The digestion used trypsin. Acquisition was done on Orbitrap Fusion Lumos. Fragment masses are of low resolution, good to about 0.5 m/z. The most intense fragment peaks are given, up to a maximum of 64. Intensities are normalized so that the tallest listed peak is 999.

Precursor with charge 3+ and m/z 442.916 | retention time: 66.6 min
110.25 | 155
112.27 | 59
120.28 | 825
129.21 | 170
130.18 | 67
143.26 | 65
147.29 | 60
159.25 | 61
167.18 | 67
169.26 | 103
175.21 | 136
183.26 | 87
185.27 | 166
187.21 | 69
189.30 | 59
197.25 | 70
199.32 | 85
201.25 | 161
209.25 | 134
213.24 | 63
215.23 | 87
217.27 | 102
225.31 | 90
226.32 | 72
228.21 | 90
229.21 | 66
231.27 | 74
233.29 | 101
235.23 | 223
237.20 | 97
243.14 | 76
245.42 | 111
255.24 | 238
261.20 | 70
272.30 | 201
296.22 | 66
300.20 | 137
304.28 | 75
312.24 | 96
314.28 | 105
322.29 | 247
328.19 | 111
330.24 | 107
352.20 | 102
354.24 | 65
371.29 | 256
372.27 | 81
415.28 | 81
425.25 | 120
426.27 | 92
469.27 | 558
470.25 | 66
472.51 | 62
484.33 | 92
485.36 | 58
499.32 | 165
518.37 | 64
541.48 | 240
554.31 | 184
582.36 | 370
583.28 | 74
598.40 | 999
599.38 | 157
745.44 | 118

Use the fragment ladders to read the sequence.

Precursor at m/z 442.916 and 3+, hence neutral mass 1325.726 Da.

Reading from the C-terminal end, the y series starts at water plus a proton (19.018):
y1 175.21: +156.19 = R
y2 272.30: +97.09 = P
y3 371.29: +98.99 = V
y4 484.33: +113.04 = L/I
y5 541.48: +57.15 = G
y6 598.40: +56.92 = G
y7 745.44: +147.04 = F
Interval from the last y ion to the full peptide (MH+): 581.29 = residues not identified by this step

b series, reading in from the N-terminus, initial value a proton (1.007):
b2 209.25: +208.24 = a gap that may be A + H (this step gives no order)
b3 322.29: +113.04 = L/I
b4 469.27: +146.98 = perhaps F, or M(+15.99)
b5 582.36: +113.09 = L/I

Result: {208.24}L{146.98}LFGGLVPR, incomplete where a mass is shown. Leu and Ile weigh the same, so both are written L.

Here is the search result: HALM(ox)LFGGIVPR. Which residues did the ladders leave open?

The gap of 208.24 is HA, calculated 208.096.
The gap of 146.98 is M(ox), calculated 147.035.
The peptide's calculated mass is 1325.728 Da.

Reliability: near certain, 99%
Ion assignments: 120.28 imm. F; 175.21 y1; 209.25 b2; 235.23 b4^2; 255.24 y2-NH3; 272.30 y2; 304.28 b3-H2O; 322.29 b3; 354.24 y3-NH3; 371.29 y3; 372.27 y3 iso1; 469.27 b4; 470.25 b4 iso1; 484.33 y4; 541.48 y5; 582.36 b5; 583.28 b5 iso1; 598.40 y6; 599.38 y6 iso1; 745.44 y7